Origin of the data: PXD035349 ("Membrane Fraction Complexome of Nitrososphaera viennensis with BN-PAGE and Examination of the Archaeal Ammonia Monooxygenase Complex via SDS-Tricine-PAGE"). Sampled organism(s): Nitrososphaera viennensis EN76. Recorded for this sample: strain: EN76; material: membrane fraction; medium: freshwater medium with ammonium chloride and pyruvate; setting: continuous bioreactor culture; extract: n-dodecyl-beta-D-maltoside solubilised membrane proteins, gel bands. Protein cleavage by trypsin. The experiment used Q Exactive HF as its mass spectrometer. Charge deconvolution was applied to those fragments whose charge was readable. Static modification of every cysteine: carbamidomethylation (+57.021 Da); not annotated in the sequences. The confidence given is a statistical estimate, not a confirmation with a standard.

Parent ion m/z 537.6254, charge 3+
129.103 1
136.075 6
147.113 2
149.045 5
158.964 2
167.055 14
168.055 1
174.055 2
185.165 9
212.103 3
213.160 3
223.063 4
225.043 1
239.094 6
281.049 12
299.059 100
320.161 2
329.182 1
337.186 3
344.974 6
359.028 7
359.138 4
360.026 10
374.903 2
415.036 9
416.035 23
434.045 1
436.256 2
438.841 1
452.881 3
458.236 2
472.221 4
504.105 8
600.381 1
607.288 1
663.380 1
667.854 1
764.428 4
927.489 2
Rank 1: LVPNM[+15.9949]LYTNLVW[+3.9949]K (0.40)
Neutral mass: 1609.854 Da
Interpreted peaks: y_1-H2O = 129.103, immonium Y = 136.075, y_1 = 147.113, a_2 = 185.165, b_2 = 213.160, y_2-NH3 = 320.161, y_2 = 337.186, y_3 = 436.256, y_5 = 663.380, y_6 = 764.428, y_7 = 927.489